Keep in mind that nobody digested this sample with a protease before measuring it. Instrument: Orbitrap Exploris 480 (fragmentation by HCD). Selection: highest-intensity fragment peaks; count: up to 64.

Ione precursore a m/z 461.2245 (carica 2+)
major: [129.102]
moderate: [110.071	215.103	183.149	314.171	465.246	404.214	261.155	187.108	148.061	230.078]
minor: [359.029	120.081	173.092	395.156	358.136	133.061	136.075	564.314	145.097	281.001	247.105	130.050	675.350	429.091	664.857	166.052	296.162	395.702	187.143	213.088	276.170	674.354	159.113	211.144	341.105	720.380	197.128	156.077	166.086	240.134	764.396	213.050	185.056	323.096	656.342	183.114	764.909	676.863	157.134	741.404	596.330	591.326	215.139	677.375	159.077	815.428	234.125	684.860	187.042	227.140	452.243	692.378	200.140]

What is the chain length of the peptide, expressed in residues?
A total of 8 residues.

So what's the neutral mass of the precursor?
Result 920.434 Da; calc: (m/z − 1.00728) × 2.

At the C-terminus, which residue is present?
N, that is, asparagine.

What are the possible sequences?
  DNQVGFKN 99%

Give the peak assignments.
imm. F = 120.081, y1 = 133.061, b2-NH3 = 213.050, b2 = 230.078, y2 = 261.155, b3 = 358.136, y4 = 465.246, y5 = 564.314, y6-NH3 = 675.350, y6 = 692.378